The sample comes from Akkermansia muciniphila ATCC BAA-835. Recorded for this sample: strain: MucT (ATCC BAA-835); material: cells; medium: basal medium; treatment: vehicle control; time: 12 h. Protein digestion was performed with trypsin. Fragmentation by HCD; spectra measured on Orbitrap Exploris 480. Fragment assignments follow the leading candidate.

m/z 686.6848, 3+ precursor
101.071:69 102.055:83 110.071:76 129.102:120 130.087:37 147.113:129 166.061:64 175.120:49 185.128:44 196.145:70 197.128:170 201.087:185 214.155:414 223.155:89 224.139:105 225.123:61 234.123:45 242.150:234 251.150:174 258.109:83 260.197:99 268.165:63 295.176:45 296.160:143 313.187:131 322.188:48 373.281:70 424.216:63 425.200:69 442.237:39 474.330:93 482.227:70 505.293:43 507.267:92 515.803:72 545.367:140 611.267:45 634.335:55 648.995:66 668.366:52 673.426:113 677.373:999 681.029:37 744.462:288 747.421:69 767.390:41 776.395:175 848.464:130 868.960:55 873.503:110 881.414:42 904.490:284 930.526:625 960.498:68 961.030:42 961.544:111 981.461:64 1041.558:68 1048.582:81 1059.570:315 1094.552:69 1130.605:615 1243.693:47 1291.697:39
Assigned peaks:
175.120: y1
505.293: y4
634.335: y5
747.421: y6
848.464: y7
961.544: y8
1048.582: y9
776.395: y13 2+
648.995: y17 3+
251.150: b2
322.188: b3
507.267: b5
767.390: b7
881.414: b8
223.155: a2
101.071: immonium Q
102.055: immonium E
110.071: immonium H
What it could be: {"IHAGQPYNESLTLEKMAR": "99%"}
Mods: none | Formula: C89H144N26O28S | Measured neutral mass: 2057.033 Da | Residues the ladder does not order: G4-Q5, P6-Y7, K15-A17
Looks chimeric with: QLAEGEAQATLLK [z=2] - y1 147.113, b2 242.150, y2 260.197, b3 313.187, y3 373.281, y4 474.330, y5 545.367, y6 673.426, y7 744.462, y8 873.503, y9 930.526, y10 1059.570, y11 1130.605, y12 1243.693